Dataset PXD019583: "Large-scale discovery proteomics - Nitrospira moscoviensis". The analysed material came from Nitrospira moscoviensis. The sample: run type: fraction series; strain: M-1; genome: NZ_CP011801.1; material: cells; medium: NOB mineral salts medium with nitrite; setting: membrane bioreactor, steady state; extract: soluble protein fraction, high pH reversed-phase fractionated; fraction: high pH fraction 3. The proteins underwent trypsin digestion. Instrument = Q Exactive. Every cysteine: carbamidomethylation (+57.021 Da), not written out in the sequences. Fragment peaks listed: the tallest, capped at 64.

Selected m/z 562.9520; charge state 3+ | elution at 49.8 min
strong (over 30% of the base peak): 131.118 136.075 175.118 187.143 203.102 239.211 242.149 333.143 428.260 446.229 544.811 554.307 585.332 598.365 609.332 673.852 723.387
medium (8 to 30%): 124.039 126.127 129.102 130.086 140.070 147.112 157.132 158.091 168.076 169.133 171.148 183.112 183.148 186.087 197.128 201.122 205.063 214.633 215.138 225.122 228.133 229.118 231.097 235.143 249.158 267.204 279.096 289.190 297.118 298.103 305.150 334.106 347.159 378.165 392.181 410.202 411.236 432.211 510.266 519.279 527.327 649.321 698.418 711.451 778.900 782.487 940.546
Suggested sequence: GM[Oxidation]EVQDTGAAIAVPVGR
Probability: 0.99
Modifications: oxidation on M2
Calculated mass: 1685.8407 Da
Error: -3.8 ppm
Matched intensity: 22%
From protein: ATP synthase subunit beta (atpD, A0A0K2G7Z8)
Residues: 74-90
Protein's organism: Nitrospira moscoviensis
Stretches of unproven order: G1-M2, V4-A9, P14-G16
Labelled peaks: 158.091 y1-NH3; 175.118 y1; 205.063 b2; 214.633 y4 2+; 334.106 b3; 411.236 y4-NH3; 428.260 y4; 527.327 y5; 598.365 y6; 711.451 y7; 782.487 y8